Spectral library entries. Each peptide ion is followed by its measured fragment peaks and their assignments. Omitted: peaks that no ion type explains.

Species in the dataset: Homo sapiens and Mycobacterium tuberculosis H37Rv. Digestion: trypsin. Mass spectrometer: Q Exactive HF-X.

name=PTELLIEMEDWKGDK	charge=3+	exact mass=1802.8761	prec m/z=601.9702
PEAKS
441.233 ... 100 <b4>
554.317 ... 79 <b5>
1137.486 ... 63 <y9>
1008.443 ... 60 <y8>
328.150 ... 60 <b3>
633.334 ... 58 <y5>
102.055 ... 57 <immonium E>
129.102 ... 57 <y1-H2O>
877.404 ... 54 <y7>
319.160 ... 49 <y3>
748.362 ... 49 <y6>
243.133 ... 46 <internal EL>
231.097 ... 45 <internal TE>
104.053 ... 45 <immonium M>
171.112 ... 45 <a2>
344.181 ... 44 <internal TEL>
447.255 ... 38 <y4>
310.139 ... 36 <b3-H2O>
199.107 ... 33 <b2>
1250.570 ... 33 <y10>
159.091 ... 32 <immonium W>
199.180 ... 31 <internal LL-CO>
526.323 ... 30 <a5>
215.139 ... 28 <internal EL-CO>
1119.476 ... 25 <y9-H2O>
181.097 ... 25 <b2-H2O>
356.217 ... 25 <internal ELL>
227.175 ... 24 <internal LL>
147.112 ... 22 <y1>
667.401 ... 21 <b6>
536.306 ... 19 <b5-H2O>
130.086 ... 18 <y1-NH3>
413.238 ... 18 <a4>
859.394 ... 16 <y7-H2O>
376.117 ... 16 <internal MED>
457.265 ... 15 <internal TELL>
796.445 ... 15 <b7>
315.181 ... 14 <internal WK>
233.095 ... 13 <internal EM-CO>
560.241 ... 13 <y9-H2O++>
487.229 ... 12 <internal DWKG>
203.102 ... 12 <internal TE-CO>
504.725 ... 12 <y8++>
261.090 ... 11 <internal EM>
1363.654 ... 10 <y11>
429.244 ... 10 <y4-H2O>
301.150 ... 9 <y3-H2O>
423.222 ... 9 <b4-H2O>
317.170 ... 9 <y5++>
430.201 ... 9 <y7-H2O++>
625.789 ... 9 <y10++>
326.170 ... 8 <internal TEL-H2O>
639.406 ... 7 <a6>
569.246 ... 7 <y9++>
338.207 ... 6 <internal ELL-H2O>
245.076 ... 6 <internal ED>
Posterior probability: 0.90

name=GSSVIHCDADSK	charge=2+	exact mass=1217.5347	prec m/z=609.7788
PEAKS
129.102 ... 100 <y1-H2O>
234.145 ... 77 <y2>
147.113 ... 65 <y1>
110.072 ... 65 <immonium H>
775.307 ... 58 <y7>
130.086 ... 44 <y1-NH3>
888.389 ... 39 <y8>
313.151 ... 35 <b4-H2O>
638.246 ... 35 <y6>
985.407 ... 30 <b10>
601.274 ... 19 <precursor-H2O++ 13C>
216.135 ... 18 <y2-H2O>
214.082 ... 18 <b3-H2O>
331.161 ... 18 <b4>
600.776 ... 17 <precursor-H2O++>
187.108 ... 17 <internal SV>
757.294 ... 13 <y7-H2O>
388.156 ... 13 <y7++>
535.235 ... 12 <y5>
444.697 ... 11 <y8++>
420.209 ... 11 <y4>
870.379 ... 9 <b9>
303.166 ... 9 <a4>
581.307 ... 8 <b6>
799.346 ... 8 <b8>
187.071 ... 8 <internal DA>
Posterior probability: 0.99